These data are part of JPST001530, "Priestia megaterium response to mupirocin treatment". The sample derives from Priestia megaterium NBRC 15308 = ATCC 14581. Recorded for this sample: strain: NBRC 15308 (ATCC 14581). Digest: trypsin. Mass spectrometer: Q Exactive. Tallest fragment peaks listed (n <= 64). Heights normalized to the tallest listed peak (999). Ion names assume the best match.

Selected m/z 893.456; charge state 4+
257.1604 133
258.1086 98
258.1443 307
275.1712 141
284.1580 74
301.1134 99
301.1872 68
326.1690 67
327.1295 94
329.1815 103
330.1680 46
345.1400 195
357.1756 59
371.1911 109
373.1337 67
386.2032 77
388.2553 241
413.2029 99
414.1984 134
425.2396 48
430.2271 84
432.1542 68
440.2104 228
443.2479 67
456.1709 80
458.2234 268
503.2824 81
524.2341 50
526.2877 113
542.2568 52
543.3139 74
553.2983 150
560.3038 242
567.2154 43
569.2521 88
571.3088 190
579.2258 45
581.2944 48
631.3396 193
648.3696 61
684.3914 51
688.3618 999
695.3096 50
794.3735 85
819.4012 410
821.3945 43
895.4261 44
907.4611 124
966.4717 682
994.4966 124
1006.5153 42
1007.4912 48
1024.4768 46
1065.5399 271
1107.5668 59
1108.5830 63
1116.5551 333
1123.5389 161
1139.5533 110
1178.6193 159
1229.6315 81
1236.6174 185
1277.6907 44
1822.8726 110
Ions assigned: 275.1712 -> y2 +QK, 388.2553 -> y3 +I, 503.2824 -> y4 +D, 560.3038 -> y5 +G, 631.3396 -> y6 +A, 688.3618 -> y7 +G, 819.4012 -> y8 +M, 966.4717 -> y9 +F, 1065.5399 -> y10 +V, 1178.6193 -> y11 +L, 1277.6907 -> y12 +V, 258.1443 -> b3 +ISG, 329.1815 -> b4 +A, 458.2234 -> b5 +E, 571.3088 -> b6 +L, 684.3914 -> b7 +I, 257.1604 -> y2-H2O, 440.2104 -> b5-H2O, 553.2983 -> b6-H2O, 1139.5533 -> b11-H2O, 301.1872 -> a4, 430.2271 -> a5, 543.3139 -> a6, 258.1086 -> int(GAE), 301.1134 -> int(GAGD), 330.1680 -> int(IES), 345.1400 -> int(SGAE), 357.1756 -> int(INE), 371.1911 -> int(GAEL), 373.1337 -> int(NEE), 414.1984 -> int(NEAV), 443.2479 -> int(IESL)
Matches: {"ISGAELINEETIESLKDHNEAVLVFMGAGDIQK": "99%"}
Calculated monoisotopic mass: 3569.7923 Da; Cleavages seen: 16 of 32; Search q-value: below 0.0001; From protein: UDP-N-acetylmuramate--L-alanine ligase (murC, A0A0B6AM56); Protein positions: 391-423; Order not fixed by the main ion series: I1-G3, N8-A21, Q32-K33